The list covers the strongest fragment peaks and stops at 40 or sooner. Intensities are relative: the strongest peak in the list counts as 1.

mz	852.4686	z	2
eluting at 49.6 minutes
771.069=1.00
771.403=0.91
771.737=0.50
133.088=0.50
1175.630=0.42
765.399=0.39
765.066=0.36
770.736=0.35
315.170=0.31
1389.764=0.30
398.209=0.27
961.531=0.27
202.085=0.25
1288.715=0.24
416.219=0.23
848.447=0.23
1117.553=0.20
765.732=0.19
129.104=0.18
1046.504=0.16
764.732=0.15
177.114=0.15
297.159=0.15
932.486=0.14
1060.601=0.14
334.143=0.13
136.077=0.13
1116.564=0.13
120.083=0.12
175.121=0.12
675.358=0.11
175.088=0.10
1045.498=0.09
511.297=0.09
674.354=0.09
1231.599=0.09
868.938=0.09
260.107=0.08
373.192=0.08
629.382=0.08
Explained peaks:
848.45	y7
961.53	y8 +L
1060.60	y9 +V
1175.63	y10 +D
1288.72	y11 +I
1389.76	y12 +T
202.09	b2 +NS
315.17	b3 +L
416.22	b4 +T
129.10	y1-H2O
297.16	b3-H2O
398.21	b4-H2O
511.30	b5-H2O
Candidate peptides:
- NSLTIDVLSEEDLKK	0.99
Modified residues: none; Calculated monoisotopic mass: 1702.8989 Da; Mass error: +13.9 ppm; Matched intensity: 32%; Bond coverage: 7 of 14; Protein match: Phosphoglucomutase (RAK27_08770, A0AAW9K4Y3); Measured neutral mass: 1702.923 Da

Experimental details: Protein digestion was performed with trypsin. Precursors were fragmented using HCD; instrument: Q Exactive HF-X.